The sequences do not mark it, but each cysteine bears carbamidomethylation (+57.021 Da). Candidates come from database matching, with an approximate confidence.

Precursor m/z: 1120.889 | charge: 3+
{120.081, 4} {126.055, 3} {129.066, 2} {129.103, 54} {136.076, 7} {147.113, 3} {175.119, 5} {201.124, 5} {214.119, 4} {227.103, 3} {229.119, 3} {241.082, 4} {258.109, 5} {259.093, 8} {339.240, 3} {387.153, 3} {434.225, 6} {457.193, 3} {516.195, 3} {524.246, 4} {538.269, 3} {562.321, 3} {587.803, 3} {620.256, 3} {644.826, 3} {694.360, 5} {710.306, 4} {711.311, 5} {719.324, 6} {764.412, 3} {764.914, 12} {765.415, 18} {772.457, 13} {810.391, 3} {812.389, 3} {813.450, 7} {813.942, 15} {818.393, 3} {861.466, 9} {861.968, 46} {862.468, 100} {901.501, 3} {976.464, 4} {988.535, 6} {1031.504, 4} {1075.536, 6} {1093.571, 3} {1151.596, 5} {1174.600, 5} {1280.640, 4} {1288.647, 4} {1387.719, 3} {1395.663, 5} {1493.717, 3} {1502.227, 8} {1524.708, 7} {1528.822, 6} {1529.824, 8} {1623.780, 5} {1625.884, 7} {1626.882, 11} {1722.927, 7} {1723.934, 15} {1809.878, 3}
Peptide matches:
1. DLKPETEYVVNVYSVVEDEYSEPLKGTEK isolated at M+1, 90%
Elemental formula: C150H231N33O54
Calculated monoisotopic mass: 3358.6344 Da
Matched intensity: 38%
Cleavages seen: 19 of 28
Protein: Collagen alpha-1(XII) chain (COL12A1, Q99715)
Residues: 1443-1471
Taxon: Homo sapiens
Measured neutral mass: 3359.645 Da (M+1 peak)
Order not fixed by the main ion series: D1-L2, P4-Y8, S14-V15, P23-L24, G26-E28
Interpreted peaks:
ion	m/z
y1	147.113
y4	434.225
y5	562.321
y7	772.457
y8	901.501
y9	988.535
y10	1151.596
y11	1280.640
y12	1395.663
y13	1524.708
y14	1623.780
y14(2+)	812.389
y16	1809.878
y26(2+)	1502.227
b2	229.119
b8	976.464
b9	1075.536
b9(2+)	538.269
b10	1174.600
b10(2+)	587.803
b11	1288.647
b11(2+)	644.826
b12	1387.719
b12(2+)	694.360
y1-H2O	129.103
y26-NH3(2+)	1493.717
b18-H2O(2+)	1031.504
a2	201.124
internal LKP	339.240
internal PETE	457.193
internal PETEY	620.256
internal PETEYV	719.324
Imm-Y	136.076

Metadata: The material is from Homo sapiens. Sample details: material: kidney tissue; method: LC-MS/MS, Q Exactive HF. Proteolytic enzyme: trypsin. The fragments were produced by HCD.